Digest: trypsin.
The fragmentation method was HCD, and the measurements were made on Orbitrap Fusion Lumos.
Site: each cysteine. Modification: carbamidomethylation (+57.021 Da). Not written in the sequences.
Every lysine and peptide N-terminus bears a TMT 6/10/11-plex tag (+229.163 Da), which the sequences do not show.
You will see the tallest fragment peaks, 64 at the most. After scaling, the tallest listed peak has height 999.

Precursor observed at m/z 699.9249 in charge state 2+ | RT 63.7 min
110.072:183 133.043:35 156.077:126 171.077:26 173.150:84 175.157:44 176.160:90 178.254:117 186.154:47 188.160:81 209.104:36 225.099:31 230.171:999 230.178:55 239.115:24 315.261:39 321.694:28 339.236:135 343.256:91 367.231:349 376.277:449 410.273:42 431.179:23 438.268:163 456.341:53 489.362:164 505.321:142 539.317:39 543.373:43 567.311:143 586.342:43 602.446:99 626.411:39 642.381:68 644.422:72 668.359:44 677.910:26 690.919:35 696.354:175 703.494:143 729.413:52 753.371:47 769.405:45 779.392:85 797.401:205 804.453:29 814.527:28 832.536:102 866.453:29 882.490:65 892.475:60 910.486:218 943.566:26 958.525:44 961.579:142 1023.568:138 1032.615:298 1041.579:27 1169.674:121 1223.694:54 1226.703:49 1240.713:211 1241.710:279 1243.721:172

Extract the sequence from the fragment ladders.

Precursor record: m/z 699.9249 | charge 2+ | neutral mass 1397.835 Da.

y series, reading in from the C-terminus, initial value water plus a proton (19.018):
y1 376.277: +357.259 = K(+229.16)
y2 489.362: +113.085 = L/I
y3 602.446: +113.084 = L/I
y4 703.494: +101.048 = T
y5 832.536: +129.042 = E
y6 961.579: +129.043 = E
y7 1032.615: +71.036 = A
Delta (MH+ - last y): 366.23 = H with the terminal +229.16

Here is the b series, read from the N-terminus and starting from a proton (1.007):
b1 367.231: +366.224 = H with the terminal +229.16
b2 438.268: +71.037 = A
b3 567.311: +129.043 = E
b4 696.354: +129.043 = E
b5 797.401: +101.047 = T
b6 910.486: +113.085 = L/I
b7 1023.568: +113.082 = L/I
Remainder from the last b ion to MH+ minus water: 357.26 = K(+229.16)

HAEETLIK matches; calculated mass 1397.828 Da. The ladders do not distinguish L from I.

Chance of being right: 0.99
Assigned peaks: 376.277 -> y1 | 489.362 -> y2 | 602.446 -> y3 | 703.494 -> y4 | 832.536 -> y5 | 961.579 -> y6 | 1032.615 -> y7 | 367.231 -> b1 | 438.268 -> b2 | 567.311 -> b3 | 696.354 -> b4 | 797.401 -> b5 | 910.486 -> b6 | 1023.568 -> b7 | 814.527 -> y5-H2O | 943.566 -> y6-H2O | 779.392 -> b5-H2O | 892.475 -> b6-H2O | 339.236 -> a1 | 410.273 -> a2 | 539.317 -> a3 | 668.359 -> a4 | 769.405 -> a5 | 882.490 -> a6 | 690.919 -> p-H2O++ | 431.179 -> int AEET | 110.072 -> imm H | 230.171 -> tag ion